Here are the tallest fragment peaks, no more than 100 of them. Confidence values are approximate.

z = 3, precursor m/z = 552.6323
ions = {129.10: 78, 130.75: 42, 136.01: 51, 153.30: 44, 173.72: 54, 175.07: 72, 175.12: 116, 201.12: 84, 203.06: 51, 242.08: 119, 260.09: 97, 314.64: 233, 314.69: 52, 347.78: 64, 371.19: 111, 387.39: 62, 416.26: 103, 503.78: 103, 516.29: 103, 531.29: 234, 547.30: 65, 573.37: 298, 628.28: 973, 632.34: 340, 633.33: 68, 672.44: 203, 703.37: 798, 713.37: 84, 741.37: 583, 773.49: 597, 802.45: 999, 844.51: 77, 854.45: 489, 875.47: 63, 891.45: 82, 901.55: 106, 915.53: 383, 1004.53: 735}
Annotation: 175.12 y1+ +R, 416.26 y4+ +VAA, 531.29 y5+ +D, 632.34 y6+ +T, 703.37 y7+ +A, 802.45 y8+ +V, 915.53 y9+ +L, 628.28 b5+, 314.64 b5++, 741.37 b6+ +I, 371.19 b6++, 854.45 b7+ +L, 503.78 b9-H2O++, 713.37 a6+
Shortlist:
1. RNENNILVATDVAAR | high
Mods: none
Explained intensity: 63%
Bonds covered: 8 of 14
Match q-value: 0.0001

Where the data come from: Species listed for the study: Spodoptera frugiperda and Trichoplusia ni. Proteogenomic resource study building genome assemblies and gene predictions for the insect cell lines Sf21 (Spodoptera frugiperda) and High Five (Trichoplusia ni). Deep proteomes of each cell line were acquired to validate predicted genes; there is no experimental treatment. Recorded for this sample: strain: High Five; material: cells; extract: tryptic peptides, high pH reversed-phase prefractionated; method: MaxQuant Andromeda peak list, HCD FTMS. Proteins were digested with trypsin. Note that fragments of known charge are reported as if singly charged.